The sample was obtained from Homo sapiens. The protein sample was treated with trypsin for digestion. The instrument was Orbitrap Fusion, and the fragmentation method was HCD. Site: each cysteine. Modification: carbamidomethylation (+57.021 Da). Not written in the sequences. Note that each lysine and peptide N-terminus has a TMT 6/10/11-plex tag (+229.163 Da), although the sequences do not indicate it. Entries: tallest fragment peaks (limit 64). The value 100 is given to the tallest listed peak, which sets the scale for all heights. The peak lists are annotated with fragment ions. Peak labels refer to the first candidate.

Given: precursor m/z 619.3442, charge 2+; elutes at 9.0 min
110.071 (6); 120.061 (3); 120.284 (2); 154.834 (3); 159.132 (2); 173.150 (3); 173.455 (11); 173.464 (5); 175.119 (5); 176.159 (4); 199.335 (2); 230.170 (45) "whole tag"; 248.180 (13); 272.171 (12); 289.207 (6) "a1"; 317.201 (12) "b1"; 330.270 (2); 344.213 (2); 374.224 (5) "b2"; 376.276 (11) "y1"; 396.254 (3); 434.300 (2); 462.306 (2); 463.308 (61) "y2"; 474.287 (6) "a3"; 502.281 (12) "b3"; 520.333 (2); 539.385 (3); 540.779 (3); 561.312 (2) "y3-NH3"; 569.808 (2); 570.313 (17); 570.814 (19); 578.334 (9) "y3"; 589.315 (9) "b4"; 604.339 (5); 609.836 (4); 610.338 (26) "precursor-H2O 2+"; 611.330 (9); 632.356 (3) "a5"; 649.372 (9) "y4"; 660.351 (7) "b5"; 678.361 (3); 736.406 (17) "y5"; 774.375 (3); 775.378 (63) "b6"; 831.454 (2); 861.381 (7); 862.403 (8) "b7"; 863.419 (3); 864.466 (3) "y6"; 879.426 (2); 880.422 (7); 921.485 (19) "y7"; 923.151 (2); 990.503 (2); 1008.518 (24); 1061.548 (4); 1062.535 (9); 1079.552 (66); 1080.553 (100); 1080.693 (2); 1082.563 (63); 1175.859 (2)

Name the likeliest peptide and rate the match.
* SGQSADSK | very strong

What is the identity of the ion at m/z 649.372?
m/z 649.372 is assigned as y4, that is, the last 4 residues (ADSK), charge 1+.

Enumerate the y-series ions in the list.
y1, y2, y3, y4, y5, y6 and y7.